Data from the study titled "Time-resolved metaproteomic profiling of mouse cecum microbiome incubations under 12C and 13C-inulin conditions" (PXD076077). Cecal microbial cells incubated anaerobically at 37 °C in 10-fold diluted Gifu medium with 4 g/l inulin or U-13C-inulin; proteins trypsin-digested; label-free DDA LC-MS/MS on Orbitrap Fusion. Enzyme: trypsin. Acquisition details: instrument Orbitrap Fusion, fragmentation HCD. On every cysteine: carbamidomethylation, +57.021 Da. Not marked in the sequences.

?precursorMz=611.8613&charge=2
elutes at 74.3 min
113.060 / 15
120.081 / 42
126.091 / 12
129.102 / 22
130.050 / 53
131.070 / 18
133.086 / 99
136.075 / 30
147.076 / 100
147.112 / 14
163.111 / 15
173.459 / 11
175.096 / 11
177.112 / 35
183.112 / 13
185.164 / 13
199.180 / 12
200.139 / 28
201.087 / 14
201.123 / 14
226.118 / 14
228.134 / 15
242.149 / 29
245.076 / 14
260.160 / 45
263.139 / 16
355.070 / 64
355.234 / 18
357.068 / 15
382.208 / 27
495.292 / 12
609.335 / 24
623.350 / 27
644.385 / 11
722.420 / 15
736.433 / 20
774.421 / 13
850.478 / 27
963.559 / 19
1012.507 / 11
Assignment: QVPQGVLQLLQ (prob. 95%)
PTMs: none | Precursor mass error: -0.1 ppm | Cleavages seen: 6 of 10 | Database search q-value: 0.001 | Measured neutral mass: 1221.708 Da | Cleavage: one end was not made by the enzyme
Labelled peaks:
mz,ion
147.076,y1
260.160,y2
228.134,b2
609.335,b6
722.420,b7
850.478,b8
963.559,b9
130.050,y1-NH3
242.149,y2-H2O
355.234,y3-H2O
200.139,a2
382.208,internal VPQG
495.292,internal PQGVL
623.350,internal PQGVLQ